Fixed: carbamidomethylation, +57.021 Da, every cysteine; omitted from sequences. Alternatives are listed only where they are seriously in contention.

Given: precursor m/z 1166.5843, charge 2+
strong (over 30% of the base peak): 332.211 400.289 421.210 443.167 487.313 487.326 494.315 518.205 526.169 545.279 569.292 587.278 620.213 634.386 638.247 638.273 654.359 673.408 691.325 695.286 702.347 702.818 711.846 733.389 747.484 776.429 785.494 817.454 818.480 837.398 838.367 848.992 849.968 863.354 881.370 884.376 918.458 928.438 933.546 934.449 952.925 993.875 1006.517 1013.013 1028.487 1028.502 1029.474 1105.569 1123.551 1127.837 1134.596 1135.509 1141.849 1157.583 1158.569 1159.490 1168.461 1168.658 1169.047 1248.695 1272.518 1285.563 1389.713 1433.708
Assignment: IYDMDKDGFISNGELFQVLK
Match confidence: 0.90
Could also be: nothing close
Modifications: none | Formula: C106H162N24O33S | Error: +3.6 ppm | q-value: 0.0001 | Order taken from the database: I1-Y2, D3-D5, K6-D7, G8-I10, G13-E14, Q17-K20
Peak annotations: y4 (487.33), y5 (634.39), b5 (638.25), y6 (747.48), b7-H2O (863.35), b7 (881.37), y8 (933.55), b18-NH3(2+) (1028.49), y18(2+) (1028.50), y10 (1134.60), parent-H2O(2+) (1157.58), b11 (1285.56)

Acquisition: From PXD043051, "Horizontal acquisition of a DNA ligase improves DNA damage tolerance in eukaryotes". In terms of species, the sample is from Adineta vaga. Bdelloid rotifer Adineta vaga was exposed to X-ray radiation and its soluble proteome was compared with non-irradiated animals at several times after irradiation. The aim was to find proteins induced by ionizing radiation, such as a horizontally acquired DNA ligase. The sample: material: whole animal soluble protein extract. Digestion protease: trypsin. Data acquired on timsTOF Pro.